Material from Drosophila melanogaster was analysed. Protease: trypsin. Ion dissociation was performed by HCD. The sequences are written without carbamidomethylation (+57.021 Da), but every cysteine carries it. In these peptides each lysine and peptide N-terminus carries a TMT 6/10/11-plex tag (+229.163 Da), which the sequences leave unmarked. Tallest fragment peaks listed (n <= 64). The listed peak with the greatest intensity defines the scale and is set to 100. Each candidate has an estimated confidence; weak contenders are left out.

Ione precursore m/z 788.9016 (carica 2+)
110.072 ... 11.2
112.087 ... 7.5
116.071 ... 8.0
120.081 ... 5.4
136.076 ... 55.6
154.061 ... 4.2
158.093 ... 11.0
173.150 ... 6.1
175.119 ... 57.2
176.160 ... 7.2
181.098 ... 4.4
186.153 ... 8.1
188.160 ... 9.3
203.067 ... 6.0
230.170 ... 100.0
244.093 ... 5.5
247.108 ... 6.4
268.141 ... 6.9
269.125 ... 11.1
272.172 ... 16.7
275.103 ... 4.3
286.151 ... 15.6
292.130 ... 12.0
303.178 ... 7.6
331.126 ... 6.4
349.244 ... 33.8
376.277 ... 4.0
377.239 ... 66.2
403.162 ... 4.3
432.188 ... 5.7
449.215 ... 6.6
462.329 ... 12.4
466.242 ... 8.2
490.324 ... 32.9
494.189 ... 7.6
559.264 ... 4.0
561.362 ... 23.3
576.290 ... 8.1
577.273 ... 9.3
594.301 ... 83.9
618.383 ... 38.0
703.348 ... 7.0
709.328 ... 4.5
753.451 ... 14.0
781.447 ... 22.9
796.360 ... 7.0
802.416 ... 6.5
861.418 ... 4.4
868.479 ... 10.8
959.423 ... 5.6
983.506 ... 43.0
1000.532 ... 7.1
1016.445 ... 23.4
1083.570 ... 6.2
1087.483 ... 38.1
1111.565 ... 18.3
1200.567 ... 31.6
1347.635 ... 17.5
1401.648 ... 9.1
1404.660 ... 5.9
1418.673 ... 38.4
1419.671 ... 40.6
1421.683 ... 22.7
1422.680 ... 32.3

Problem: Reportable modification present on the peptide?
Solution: Modifications to report: none.

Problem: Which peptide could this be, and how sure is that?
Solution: FIAGYSDQYQR
P(correct): 99%
Other candidates: none

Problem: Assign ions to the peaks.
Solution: {"112.087": "Imm-R-NH3", "120.081": "Imm-F", "136.076": "Imm-Y", "158.093": "y1-NH3", "175.119": "y1", "203.067": "internal-SD", "230.170": "tag ion", "244.093": "internal-DQ", "286.151": "y2-NH3", "292.130": "internal-QY", "303.178": "y2", "331.126": "internal-SDQ", "349.244": "a1", "377.239": "b1", "449.215": "y3-NH3", "462.329": "a2", "466.242": "y3", "490.324": "b2", "494.189": "internal-YSDQ", "561.362": "b3", "576.290": "y4-H2O", "577.273": "y4-NH3", "594.301": "y4", "618.383": "b4", "709.328": "y5", "753.451": "a5", "781.447": "b5", "796.360": "y6", "868.479": "b6", "959.423": "y7", "983.506": "b7", "1016.445": "y8", "1083.570": "a8", "1087.483": "y9", "1111.565": "b8", "1200.567": "y10"}

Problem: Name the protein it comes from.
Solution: peptide chain release factor N(5)-glutamine methyltransferase (HemK1, Q95R65), residues 309 to 319; number of other genes with the same peptide: 2.

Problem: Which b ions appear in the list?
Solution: b1, b2, b3, b4, b5, b6, b7 and b8.

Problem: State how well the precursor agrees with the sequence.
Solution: By calculation the m/z is 788.9015, which means an error of +0.1 ppm.

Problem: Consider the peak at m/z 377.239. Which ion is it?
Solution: That peak, m/z 377.239, is b1: the first residue (F), charge 1+.